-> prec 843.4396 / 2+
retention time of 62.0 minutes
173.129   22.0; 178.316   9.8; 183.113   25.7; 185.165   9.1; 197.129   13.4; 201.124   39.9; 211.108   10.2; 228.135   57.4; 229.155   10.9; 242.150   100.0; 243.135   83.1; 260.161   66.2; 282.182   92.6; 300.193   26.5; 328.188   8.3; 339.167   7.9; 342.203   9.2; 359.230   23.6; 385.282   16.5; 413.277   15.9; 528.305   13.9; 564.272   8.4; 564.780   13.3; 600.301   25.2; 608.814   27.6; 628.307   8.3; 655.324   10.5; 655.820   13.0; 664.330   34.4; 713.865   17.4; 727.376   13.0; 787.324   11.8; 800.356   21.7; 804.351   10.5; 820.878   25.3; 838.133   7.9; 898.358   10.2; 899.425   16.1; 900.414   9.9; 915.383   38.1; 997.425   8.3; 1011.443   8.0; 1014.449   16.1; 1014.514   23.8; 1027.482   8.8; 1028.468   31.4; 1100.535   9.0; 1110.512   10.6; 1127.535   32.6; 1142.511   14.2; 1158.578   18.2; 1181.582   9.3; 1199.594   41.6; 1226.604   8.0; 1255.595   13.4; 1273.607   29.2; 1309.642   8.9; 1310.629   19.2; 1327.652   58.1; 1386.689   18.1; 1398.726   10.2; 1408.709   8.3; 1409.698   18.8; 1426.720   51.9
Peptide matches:
#1 VTVIDGDKGENAQVQL (0.99)
Formula: C71H120N20O27
Calculated monoisotopic mass: 1684.8632 Da
Precursor mass error: +0.9 ppm
Intensity explained: 72%
Cleavages seen: 9 of 15
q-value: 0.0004
Species: Homo sapiens
Termini: one end was not made by the enzyme
Peak identities: 242.150 (y_2-H2O+) | 282.182 (b_3-H2O+) | 243.135 (y_2-NH3+) | 260.161 (y_2+) | 1327.652 (b_13+) | 228.135 (internal-QV) | 1426.720 (b_14+) | 1199.594 (b_12+) | 201.124 (b_2+) | 664.330 (b_13++) | 1273.607 (y_12+) | 300.193 (b_3+) | 183.113 (b_2-H2O+) | 600.301 (b_12++) | 1014.514 (b_10+) | 359.230 (y_3+) | 173.129 (a_2+) | 1310.629 (b_13-NH3+) | 1409.698 (b_14-NH3+) | 1158.578 (y_11+) | 1386.689 (y_13+) | 713.865 (b_14++) | 385.282 (a_4+) | 413.277 (b_4+) | 528.305 (b_5+) | 1255.595 (y_12-H2O+) | 564.780 (b_11++) | 655.820 (b_13-NH3++) | 655.324 (b_13-H2O++) | 1398.726 (a_14+) | 1181.582 (b_12-H2O+) | 342.203 (y_3-NH3+) | 1309.642 (b_13-H2O+) | 1408.709 (b_14-H2O+) | 628.307 (y_12-H2O++) | 328.188 (internal-VID)

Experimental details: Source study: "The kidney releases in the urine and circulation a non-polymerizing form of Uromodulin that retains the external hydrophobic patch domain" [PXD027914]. Organism of origin: Homo sapiens. Sample conditions: method: Orbitrap Fusion Lumos, chymotrypsin digest, EThcD. Digestion: chymotrypsin. Fragmentation = HCD.